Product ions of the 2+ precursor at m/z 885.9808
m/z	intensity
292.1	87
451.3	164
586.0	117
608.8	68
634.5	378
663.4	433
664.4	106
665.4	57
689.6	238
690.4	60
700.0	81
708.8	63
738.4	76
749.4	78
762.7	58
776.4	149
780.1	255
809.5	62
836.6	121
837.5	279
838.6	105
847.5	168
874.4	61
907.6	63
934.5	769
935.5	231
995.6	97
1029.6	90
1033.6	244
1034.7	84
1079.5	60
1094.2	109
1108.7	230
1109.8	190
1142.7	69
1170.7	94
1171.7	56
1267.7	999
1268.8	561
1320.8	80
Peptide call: VLYQPHVSALPDIYR
Estimated probability: 99%
PTMs: none | Elemental formula: C83H127N21O22 | Calculated monoisotopic mass: 1769.9465 Da | Precursor mass error: +0.3 ppm | Intensity explained: 87% | Cleavages seen: 10 of 14 | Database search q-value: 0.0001 | Residues the ladder does not order: Y3-Q4, P11-D12, I13-R15
What each peak is: 451.3 y3+, 663.4 y5+, 776.4 y6+, 847.5 y7+, 934.5 y8+, 1033.6 y9+, 1170.7 y10+, 586.0 y10++, 1267.7 y11+, 634.5 y11++, 780.1 y13++, 836.6 y14++, 738.4 b6+, 837.5 b7+, 995.6 b9+, 1108.7 b10+, 1320.8 b12+, 689.6 y12-H2O++, 907.6 b8-NH3+, 809.5 a7+, 664.4 y5+ M+1, 838.6 b7+ M+1, 935.5 y8+ M+1, 1034.7 y9+ M+1, 1109.8 b10+ M+1, 1171.7 y10+ M+1, 1268.8 y11+ M+1

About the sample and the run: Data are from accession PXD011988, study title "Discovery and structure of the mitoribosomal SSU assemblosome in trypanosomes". In terms of species, the sample is from Trypanosoma brucei brucei TREU927. Sample conditions: strain: TREU927; material: affinity-purified mitoribosomal small subunit assembly intermediate. The proteins were cleaved with trypsin. Instrument used: LTQ Orbitrap Elite. Fragments were measured at unit resolution, so match them within 0.5 m/z.